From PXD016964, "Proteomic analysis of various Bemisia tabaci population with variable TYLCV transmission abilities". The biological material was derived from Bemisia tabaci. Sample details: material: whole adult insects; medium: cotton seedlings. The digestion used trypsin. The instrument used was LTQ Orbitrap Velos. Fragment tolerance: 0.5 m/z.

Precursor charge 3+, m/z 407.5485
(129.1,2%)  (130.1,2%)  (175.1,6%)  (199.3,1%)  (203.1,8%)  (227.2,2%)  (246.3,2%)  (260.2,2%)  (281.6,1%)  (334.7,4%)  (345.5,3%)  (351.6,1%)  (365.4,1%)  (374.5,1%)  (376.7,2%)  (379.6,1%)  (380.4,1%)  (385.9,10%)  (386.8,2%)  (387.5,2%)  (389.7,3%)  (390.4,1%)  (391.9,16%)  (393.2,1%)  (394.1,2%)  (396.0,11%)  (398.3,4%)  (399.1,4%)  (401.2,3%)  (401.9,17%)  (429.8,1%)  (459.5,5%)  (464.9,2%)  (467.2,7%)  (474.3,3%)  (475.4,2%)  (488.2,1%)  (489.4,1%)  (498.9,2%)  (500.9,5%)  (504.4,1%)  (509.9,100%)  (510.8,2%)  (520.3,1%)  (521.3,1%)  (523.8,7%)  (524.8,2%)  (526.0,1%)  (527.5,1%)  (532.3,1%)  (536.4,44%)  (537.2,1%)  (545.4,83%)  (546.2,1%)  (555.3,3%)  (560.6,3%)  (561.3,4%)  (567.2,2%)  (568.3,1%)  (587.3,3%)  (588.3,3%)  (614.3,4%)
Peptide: MATDKLSEGIR
Conf.: 0.99
PTMs: none
Calculated mass: 1219.6231 Da
Precursor error: +0.5 ppm
Bonds covered: 7 of 10
Protein match: Transaldolase (BEMITA_LOCUS5308, A0A7S5HG88)
Position in protein: 303-313
Precursor neutral mass: 1219.624 Da
Order not fixed by the main ion series: D4-L6, E8-G9
Fragment matches:
(129.1,2%) [n/a]  (130.1,2%) [n/a]  (175.1,6%) [n/a]  (199.3,1%) [n/a]  (203.1,8%) [b2]  (227.2,2%) [n/a]  (246.3,2%) [n/a]  (260.2,2%) [n/a]  (281.6,1%) [n/a]  (334.7,4%) [n/a]  (345.5,3%) [n/a]  (351.6,1%) [n/a]  (365.4,1%) [n/a]  (374.5,1%) [n/a]  (376.7,2%) [n/a]  (379.6,1%) [n/a]  (380.4,1%) [n/a]  (385.9,10%) [n/a]  (386.8,2%) [n/a]  (387.5,2%) [n/a]  (389.7,3%) [n/a]  (390.4,1%) [n/a]  (391.9,16%) [n/a]  (393.2,1%) [n/a]  (394.1,2%) [n/a]  (396.0,11%) [n/a]  (398.3,4%) [n/a]  (399.1,4%) [n/a]  (401.2,3%) [b4-18]  (401.9,17%) [n/a]  (429.8,1%) [n/a]  (459.5,5%) [y8^2+]  (464.9,2%) [n/a]  (467.2,7%) [b9^2+]  (474.3,3%) [y4]  (475.4,2%) [n/a]  (488.2,1%) [n/a]  (489.4,1%) [n/a]  (498.9,2%) [n/a]  (500.9,5%) [y9-18^2+]  (504.4,1%) [n/a]  (509.9,100%) [y9^2+]  (510.8,2%) [n/a]  (520.3,1%) [n/a]  (521.3,1%) [n/a]  (523.8,7%) [b10^2+]  (524.8,2%) [n/a]  (526.0,1%) [n/a]  (527.5,1%) [n/a]  (532.3,1%) [n/a]  (536.4,44%) [y10-18^2+]  (537.2,1%) [n/a]  (545.4,83%) [y10^2+]  (546.2,1%) [n/a]  (555.3,3%) [n/a]  (560.6,3%) [n/a]  (561.3,4%) [y5]  (567.2,2%) [n/a]  (568.3,1%) [n/a]  (587.3,3%) [n/a]  (588.3,3%) [n/a]  (614.3,4%) [n/a]